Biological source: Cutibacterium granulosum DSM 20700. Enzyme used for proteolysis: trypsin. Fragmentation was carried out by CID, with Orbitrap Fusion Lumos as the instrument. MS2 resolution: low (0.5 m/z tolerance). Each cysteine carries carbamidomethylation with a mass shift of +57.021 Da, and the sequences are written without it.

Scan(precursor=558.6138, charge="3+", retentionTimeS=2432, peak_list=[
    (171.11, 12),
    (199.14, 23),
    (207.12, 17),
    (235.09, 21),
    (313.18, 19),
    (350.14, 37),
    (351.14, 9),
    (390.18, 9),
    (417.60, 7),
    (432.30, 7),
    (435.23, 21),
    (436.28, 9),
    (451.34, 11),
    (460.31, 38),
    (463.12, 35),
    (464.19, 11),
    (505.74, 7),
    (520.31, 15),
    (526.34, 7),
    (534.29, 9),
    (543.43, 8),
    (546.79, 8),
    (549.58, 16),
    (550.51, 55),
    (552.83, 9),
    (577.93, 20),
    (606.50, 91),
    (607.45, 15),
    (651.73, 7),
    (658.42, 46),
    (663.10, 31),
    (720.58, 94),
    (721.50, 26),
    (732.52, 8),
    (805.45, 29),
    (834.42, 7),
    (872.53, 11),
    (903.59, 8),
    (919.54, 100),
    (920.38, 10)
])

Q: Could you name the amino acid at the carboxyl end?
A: Arginine [R].

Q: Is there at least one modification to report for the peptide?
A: None.

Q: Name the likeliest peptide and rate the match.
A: AYDIGSGGVDHVLASGR (confidence 99%)

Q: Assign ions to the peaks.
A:
720.58,y15^2+
606.50,y13^2+
350.14,b3
463.12,b4
663.10,y14^2+
435.23,a4
235.09,b2
577.93,y12^2+
207.12,a2
520.31,b5
464.19,b4 isotope
390.18,y4
534.29,y11^2+
351.14,b3 isotope
552.83,precursor-18^3+
505.74,y10^2+

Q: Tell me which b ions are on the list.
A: b2, b3, b4 and b5.